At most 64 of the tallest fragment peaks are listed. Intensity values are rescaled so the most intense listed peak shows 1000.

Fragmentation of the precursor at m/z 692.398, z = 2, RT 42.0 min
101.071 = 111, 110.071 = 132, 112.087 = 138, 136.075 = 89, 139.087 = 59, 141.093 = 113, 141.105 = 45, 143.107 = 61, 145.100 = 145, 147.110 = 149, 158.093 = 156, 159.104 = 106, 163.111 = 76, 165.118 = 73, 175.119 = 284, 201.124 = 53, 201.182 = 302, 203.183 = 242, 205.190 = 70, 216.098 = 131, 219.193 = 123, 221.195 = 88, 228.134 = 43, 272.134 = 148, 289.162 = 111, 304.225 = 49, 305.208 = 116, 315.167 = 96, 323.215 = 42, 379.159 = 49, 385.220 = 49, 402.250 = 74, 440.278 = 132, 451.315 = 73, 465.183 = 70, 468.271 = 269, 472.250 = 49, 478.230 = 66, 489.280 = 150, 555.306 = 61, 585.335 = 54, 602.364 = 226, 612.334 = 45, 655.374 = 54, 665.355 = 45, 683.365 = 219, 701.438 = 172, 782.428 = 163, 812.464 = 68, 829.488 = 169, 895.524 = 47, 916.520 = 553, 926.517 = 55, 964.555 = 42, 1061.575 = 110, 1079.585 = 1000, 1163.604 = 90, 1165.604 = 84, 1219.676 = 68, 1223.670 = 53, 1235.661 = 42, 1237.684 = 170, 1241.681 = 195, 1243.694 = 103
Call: [+304.2054]-YSQVLSLGGR
Conf.: 99%
Runners-up: none found
Formula: C54[13C]7H102N17[15N]O18; Theoretical neutral mass: 1382.7825 Da; Explained intensity: 48%; Bonds covered: 8 of 9; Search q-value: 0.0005; Neutral mass: 1382.781 Da
Matched peaks: 916.520 = y9, 175.119 = y1, 468.271 = b1, 602.364 = y6, 683.365 = b3, 701.438 = y7, 829.488 = y8, 782.428 = b4, 158.093 = y1-NH3, 489.280 = y5, 272.134 = y3-NH3, 112.087 = imm R-NH3, 440.278 = a1, 216.098 = SQ internal, 289.162 = y3, 101.071 = imm Q, 315.167 = SQV internal, 136.075 = imm Y, 402.250 = y4, 812.464 = y8-NH3, 555.306 = b2, 585.335 = y6-NH3, 655.374 = a3, 201.124 = LS internal, 385.220 = y4-NH3, 472.250 = y5-NH3, 895.524 = b5, 665.355 = b3-H2O, 228.134 = QV internal, 964.555 = b6-H2O

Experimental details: Origin (species): Capra hircus. Sample details: strain: Anhui white goat; material: ovary; itraq mix: prepubertal and pubertal ovaries. Enzyme: trypsin. Data acquired on Q Exactive HF.